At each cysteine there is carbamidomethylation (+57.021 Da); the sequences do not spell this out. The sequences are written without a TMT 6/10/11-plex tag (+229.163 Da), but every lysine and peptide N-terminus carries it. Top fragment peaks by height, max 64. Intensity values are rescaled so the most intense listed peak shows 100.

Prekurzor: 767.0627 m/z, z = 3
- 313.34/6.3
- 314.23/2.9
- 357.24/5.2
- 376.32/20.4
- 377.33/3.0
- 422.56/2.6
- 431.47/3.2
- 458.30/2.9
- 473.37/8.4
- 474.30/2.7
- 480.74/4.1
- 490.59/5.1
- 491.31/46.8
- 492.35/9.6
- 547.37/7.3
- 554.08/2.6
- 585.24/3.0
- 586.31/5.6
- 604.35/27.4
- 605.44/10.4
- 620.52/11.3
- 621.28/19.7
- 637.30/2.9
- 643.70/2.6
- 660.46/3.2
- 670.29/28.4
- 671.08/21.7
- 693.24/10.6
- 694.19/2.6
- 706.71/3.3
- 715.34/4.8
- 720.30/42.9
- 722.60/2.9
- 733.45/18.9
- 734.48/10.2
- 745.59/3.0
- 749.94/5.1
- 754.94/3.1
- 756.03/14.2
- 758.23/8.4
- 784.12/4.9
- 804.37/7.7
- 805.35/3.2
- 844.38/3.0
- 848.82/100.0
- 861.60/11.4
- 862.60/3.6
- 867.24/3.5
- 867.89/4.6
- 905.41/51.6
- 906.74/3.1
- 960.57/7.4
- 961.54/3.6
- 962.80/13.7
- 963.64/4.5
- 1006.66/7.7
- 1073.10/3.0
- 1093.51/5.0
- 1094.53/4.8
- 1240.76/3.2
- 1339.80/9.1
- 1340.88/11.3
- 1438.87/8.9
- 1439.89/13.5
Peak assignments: 376.32 -> y1 +K | 491.31 -> y2 +D | 604.35 -> y3 +L | 733.45 -> y4 +E | 861.60 -> y5 +Q | 431.47 -> y5++ | 960.57 -> y6 +V | 458.30 -> b2 +VE | 804.37 -> b5 +CSV | 1093.51 -> b7 +CE | 547.37 -> b7++ | 1240.76 -> b8 +F | 621.28 -> b8++ | 1339.80 -> b9 +V | 670.29 -> b9++ | 1438.87 -> b10 +V | 720.30 -> b10++ | 784.12 -> b11++ +Q | 848.82 -> b12++ +E | 905.41 -> b13++ +L | 962.80 -> b14++ +D | 473.37 -> y2-H2O | 377.33 -> y1 iso1 | 492.35 -> y2 iso1 | 605.44 -> y3 iso1 | 734.48 -> y4 iso1 | 805.35 -> b5 iso1 | 862.60 -> y5 iso1 | 961.54 -> y6 iso1
Sequences that fit:
  VECSVCEFVVQELDK (confidence 0.99)
Mods: only the fixed ones
Monoisotopic mass: 2298.1642 Da
Error: +0.9 ppm
Intensity explained: 71%

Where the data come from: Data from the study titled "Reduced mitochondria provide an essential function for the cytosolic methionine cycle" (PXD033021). The sample is from Paratrimastix pyriformis. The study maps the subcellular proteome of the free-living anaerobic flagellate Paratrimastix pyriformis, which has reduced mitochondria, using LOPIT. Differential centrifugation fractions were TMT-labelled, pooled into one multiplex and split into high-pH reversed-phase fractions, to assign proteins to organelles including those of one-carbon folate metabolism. The sample: material: cells; tmt channels: differential centrifugation subcellular fractions (LOPIT). Cleaved with trypsin. Mass spectrometer: Orbitrap Fusion. Fragmentation method: CID. The fragment scans are low resolution (about ±0.5 m/z).